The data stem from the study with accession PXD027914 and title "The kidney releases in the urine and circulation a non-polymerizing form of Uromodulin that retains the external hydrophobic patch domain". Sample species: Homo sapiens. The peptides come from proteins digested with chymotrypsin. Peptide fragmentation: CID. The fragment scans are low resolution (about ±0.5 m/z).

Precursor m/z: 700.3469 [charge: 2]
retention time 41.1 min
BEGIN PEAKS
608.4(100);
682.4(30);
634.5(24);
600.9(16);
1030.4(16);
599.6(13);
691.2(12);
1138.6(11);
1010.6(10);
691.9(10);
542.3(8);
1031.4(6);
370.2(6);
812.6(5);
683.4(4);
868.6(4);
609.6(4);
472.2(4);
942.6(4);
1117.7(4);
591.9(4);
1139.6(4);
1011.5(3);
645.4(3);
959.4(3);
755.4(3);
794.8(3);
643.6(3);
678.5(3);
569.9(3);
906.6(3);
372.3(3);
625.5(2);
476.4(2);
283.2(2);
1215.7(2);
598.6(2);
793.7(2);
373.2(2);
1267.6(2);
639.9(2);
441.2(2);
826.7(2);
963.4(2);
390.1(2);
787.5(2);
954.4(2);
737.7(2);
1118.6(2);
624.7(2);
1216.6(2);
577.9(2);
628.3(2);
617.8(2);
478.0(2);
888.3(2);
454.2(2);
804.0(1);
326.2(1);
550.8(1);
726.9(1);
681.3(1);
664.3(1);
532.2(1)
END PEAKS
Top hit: LAPSYIHEVQEN
Assignment confidence: near certain
Alternative assignments: none
PTMs: none
Molecular formula: C62H94N16O21
Calculated monoisotopic mass: 1398.6779 Da
Mass error: +0.9 ppm
Cleavages seen: 6 of 11
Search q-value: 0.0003
Neutral mass: 1398.679 Da
Order not shown by the fragments: L1-A2, P3-Y5, H7-V9
Peak annotations: 608.4 -> y10^2 | 634.5 -> b11^2 | 599.6 -> y10-H2O^2 | 691.2 -> p-H2O^2 | 1138.6 -> b10 | 1010.6 -> b9 | 868.6 -> y7 | 472.2 -> y4-NH3 | 1139.6 -> b10 isotope | 1011.5 -> b9 isotope | 645.4 -> b6 | 755.4 -> y6 | 372.3 -> y3-H2O | 1215.7 -> y10 | 1267.6 -> b11 | 1216.6 -> y10 isotope